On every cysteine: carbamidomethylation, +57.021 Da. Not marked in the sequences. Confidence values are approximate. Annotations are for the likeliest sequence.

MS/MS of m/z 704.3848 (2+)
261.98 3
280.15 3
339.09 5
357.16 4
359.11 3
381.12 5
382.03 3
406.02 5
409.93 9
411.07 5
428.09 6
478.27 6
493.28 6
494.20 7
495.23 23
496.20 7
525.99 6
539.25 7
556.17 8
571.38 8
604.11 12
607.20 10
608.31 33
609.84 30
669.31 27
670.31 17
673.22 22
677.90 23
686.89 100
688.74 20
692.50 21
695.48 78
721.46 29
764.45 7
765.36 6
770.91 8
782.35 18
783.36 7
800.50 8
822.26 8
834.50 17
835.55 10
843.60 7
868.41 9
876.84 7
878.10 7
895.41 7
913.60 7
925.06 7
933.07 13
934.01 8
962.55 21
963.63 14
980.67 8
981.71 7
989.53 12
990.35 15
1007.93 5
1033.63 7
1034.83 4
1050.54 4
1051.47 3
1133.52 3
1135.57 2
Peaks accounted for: 280.15 y2 | 381.12 y3 | 495.23 y4 | 608.31 y5 | 721.46 y6 | 834.50 y7 | 962.55 y8 | 1033.63 y9 | 800.50 b8 | 913.60 b9 | 478.27 y4-NH3 | 357.16 b4-H2O | 428.09 b5-H2O | 556.17 b6-H2O | 669.31 b7-H2O | 782.35 b8-H2O | 895.41 b9-H2O | 695.48 prec-H2O++ | 496.20 y4 13C | 835.55 y7 13C | 963.63 y8 13C | 1034.83 y9 13C
Rank 1: EGSTAQLIINTEK(+4.03)
Estimated probability: 99%
Theoretical neutral mass: 1406.7555 Da; Intensity explained: 42%; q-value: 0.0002; Protein match: AP-3 complex subunit beta-1 (AP3B1, O00203); Observed mass: 1406.755 Da

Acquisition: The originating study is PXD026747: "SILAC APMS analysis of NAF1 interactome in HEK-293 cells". The sample derives from Homo sapiens. Recorded for this sample: strain: Flp-In T-REx 293; material: cells; time: 3 h induction. Protease: trypsin. Instrument | LTQ Orbitrap Elite. Fragment tolerance: 0.5 m/z.